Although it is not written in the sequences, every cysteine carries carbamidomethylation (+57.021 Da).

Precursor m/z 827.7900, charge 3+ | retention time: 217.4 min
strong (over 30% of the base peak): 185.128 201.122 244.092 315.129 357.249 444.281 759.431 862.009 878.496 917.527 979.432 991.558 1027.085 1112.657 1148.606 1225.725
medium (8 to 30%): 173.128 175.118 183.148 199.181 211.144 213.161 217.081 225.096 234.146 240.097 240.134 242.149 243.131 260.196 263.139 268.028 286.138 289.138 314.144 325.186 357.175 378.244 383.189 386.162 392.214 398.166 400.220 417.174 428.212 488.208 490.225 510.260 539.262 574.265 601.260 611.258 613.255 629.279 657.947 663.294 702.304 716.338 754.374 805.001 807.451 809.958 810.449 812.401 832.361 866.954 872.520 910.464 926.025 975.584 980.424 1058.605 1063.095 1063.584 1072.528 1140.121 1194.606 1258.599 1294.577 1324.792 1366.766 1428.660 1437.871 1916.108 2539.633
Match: AIGDAAMQDGLLVLHYGLVVSPLK at M+1
Confidence: 90%
Calculated monoisotopic mass: 2479.3509 Da | Matched intensity: 35% | Order not fixed by the main ion series: A1-I2, M7-Q8, D9-L11, L14-H15, Y16-V20, L23-K24
Fragment assignments:
185.128 b2
242.149 b3
244.092 GDA internal
260.196 y2
286.138 IGD internal
315.129 GDAA internal
357.175 b4
357.249 y3
400.220 a5
428.212 b5
444.281 y4
862.009 y16^2+
917.527 y17-17^2+
975.584 y9
991.558 y18^2+
1027.085 y19^2+
1225.725 y11
1324.792 y12
1437.871 y13

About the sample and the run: Species sampled: Homo sapiens. The study asks which proteins and pathways depend on ARID1A status in ovarian clear cell carcinoma cell lines. ARID1A wild-type OVCA429 cells with or without CRISPR knockout of ARID1A, and ARID1A-mutant OVISE cells with or without doxycycline-induced wild-type ARID1A expression, were compared by label-free proteomics in biological triplicates. Protease for the digest: trypsin. Fragmented by HCD.